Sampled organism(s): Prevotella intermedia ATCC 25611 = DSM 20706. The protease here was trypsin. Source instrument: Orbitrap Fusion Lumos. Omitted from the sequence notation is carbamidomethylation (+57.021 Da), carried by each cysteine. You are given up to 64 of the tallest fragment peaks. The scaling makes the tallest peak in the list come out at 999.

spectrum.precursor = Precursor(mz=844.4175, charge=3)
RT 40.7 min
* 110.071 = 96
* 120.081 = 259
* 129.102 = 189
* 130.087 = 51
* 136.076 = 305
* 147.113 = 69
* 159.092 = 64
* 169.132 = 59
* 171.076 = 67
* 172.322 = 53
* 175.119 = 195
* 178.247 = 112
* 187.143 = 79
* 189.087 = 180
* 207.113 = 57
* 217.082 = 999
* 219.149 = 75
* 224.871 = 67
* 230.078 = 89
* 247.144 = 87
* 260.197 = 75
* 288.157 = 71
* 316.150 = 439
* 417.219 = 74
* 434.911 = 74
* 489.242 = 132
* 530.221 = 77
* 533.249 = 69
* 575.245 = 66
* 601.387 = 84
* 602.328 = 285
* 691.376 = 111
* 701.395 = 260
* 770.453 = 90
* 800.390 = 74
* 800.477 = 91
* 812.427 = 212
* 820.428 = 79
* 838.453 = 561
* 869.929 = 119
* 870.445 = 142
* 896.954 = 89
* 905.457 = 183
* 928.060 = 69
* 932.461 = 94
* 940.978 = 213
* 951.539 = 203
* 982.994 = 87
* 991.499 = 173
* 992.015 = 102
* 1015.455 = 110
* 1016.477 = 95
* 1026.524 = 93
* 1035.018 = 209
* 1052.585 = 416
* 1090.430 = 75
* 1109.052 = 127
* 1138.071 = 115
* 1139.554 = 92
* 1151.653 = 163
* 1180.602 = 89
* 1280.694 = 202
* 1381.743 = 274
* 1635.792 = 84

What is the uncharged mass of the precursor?
Result 2530.231 Da; calc: (m/z − 1.00728) × 3.

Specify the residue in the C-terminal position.
R = arginine.

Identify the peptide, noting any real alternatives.
SEVFSTAADNQTEVTIHVLQGER, almost certain

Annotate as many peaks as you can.
217.08 b2, 838.45 y7, 316.15 b3, 1052.59 y9, 602.33 y5, 1381.74 y12, 701.40 y6, 120.08 imm F, 940.98 y17^2+, 812.43 y14^2+, 1035.02 y19^2+, 951.54 y8, 1280.69 y11, 175.12 y1, 905.46 y16^2+, 189.09 a2, 991.50 y18^2+, 1151.65 y10, 489.24 y4, 691.38 y12^2+, 110.07 imm H, 932.46 y17-NH3^2+, 230.08 int(DN), 982.99 y18-NH3^2+, 247.14 int(VF), 219.15 int(VF-CO), 288.16 a3

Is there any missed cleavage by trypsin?
Zero.

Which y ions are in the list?
y1, y4, y5, y6, y7, y8, y9, y10, y11, y12, y14, y16, y17, y18 and y19.

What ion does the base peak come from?
Peak at m/z 217.082, assigned b2: the first 2 residues (SE), charge 1+.